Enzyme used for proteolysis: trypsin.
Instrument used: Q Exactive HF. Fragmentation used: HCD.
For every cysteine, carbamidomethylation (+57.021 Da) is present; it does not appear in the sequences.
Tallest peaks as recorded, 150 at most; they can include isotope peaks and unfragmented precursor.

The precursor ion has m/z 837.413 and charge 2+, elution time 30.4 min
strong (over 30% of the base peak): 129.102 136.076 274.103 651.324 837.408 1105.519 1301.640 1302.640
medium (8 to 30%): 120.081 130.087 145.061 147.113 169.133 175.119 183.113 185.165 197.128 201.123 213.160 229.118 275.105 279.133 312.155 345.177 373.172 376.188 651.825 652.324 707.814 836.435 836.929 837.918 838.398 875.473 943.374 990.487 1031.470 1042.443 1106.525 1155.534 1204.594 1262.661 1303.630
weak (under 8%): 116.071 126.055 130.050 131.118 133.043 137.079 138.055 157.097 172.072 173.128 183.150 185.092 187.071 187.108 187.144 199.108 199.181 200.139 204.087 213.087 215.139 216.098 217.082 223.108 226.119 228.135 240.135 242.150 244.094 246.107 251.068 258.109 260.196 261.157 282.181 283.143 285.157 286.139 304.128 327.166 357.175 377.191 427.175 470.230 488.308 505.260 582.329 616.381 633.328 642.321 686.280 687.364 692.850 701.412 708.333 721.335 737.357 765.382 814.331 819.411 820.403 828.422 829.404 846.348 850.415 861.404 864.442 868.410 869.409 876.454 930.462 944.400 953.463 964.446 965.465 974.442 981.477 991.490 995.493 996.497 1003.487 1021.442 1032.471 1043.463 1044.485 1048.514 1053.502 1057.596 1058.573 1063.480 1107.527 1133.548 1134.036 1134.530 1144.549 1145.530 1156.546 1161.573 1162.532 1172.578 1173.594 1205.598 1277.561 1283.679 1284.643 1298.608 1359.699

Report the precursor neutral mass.
From (m/z − 1.00728) × 2 we get 1672.811 Da.

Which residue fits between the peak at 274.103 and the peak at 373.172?
The two peaks differ by 99.069; this matches valine (V), residue mass 99.068.

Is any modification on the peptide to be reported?
None to report.

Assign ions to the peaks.
- 147.113: y1 +K
- 260.196: y2 +I
- 488.308: y4 +EV
- 875.473: y7 +CVQ
- 990.487: y8 +D
- 1105.519: y9 +D
- 1204.594: y10 +V
- 1301.640: y11 +P
- 651.324: y11 2+
- 765.382: y13 2+ +EV
- 145.061: b2 +SG
- 274.103: b3 +E
- 373.172: b4 +V
- 129.102: y1-H2O
- 130.087: y1-NH3
- 642.321: y11-H2O 2+
- 246.107: a3
- 345.177: a4
- 837.408: precursor 2+
- 286.139: int GEV
- 312.155: int PVD
- 357.175: int VQE
- 686.280: int PVDDCV
- 133.043: immonium C(cam)
- 275.105: b3 13C
- 651.825: y11 2+ 13C
- 652.324: y11 2+ 13C2
- 991.490: y8 13C
- 1106.525: y9 13C
- 1107.527: y9 13C2
- 1205.598: y10 13C
- 1302.640: y11 13C

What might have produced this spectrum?
SGEVPVDDCVQEVIK (confidence 90%)